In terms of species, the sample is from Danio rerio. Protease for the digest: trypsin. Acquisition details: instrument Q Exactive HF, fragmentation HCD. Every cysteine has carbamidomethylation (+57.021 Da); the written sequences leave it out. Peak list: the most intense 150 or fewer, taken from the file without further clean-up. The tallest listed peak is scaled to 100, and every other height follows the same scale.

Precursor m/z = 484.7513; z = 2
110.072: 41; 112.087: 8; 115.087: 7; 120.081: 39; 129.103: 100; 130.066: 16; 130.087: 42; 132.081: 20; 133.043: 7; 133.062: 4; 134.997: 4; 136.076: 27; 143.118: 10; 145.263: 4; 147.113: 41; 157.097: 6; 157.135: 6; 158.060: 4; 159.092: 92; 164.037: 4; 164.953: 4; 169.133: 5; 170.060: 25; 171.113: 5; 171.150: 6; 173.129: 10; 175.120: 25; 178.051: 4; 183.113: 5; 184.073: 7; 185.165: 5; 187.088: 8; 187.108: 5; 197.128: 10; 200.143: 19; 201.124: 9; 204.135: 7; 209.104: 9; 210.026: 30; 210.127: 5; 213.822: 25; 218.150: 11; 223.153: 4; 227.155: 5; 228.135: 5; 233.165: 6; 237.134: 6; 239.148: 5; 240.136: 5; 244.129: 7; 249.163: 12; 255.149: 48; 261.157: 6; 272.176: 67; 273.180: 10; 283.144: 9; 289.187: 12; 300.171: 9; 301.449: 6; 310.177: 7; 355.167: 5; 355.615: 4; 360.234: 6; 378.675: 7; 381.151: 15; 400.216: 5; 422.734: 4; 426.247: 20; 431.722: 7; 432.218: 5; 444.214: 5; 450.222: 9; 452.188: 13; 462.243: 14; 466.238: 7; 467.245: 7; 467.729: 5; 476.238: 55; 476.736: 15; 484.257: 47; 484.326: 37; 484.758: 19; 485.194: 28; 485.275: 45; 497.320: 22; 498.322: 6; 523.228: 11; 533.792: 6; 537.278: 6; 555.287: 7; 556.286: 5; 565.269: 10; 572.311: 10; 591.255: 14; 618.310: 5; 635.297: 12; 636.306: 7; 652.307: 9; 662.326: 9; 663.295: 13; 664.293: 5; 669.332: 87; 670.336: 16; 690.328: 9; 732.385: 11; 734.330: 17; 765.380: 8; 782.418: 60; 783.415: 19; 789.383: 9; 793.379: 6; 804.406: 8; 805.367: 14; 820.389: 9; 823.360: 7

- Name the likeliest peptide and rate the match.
  WLNEHAAK
ID confidence: confident, 99%
Runners-up: none

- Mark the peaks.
  immonium H 110.072, y1-H2O 129.103, y1-NH3 130.087, y1 147.113, immonium W 159.092, y2-NH3 201.124, int. HA 209.104, y2 218.150, int. LN 228.135, a2 272.176, a2 isotope 273.180, y3 289.187, b2 300.171, int. NEH 381.151, y4 426.247, int. NEHA 452.188, prec-NH3^2 476.238, prec-NH3^2 isotope 476.736, y5-H2O 537.278, y5 555.287, y6-NH3 652.307, b5-NH3 663.295, b5-NH3 isotope 664.293, y6 669.332, y6 isotope 670.336, b6-NH3 734.330, y7 782.418, y7 isotope 783.415, b7-NH3 805.367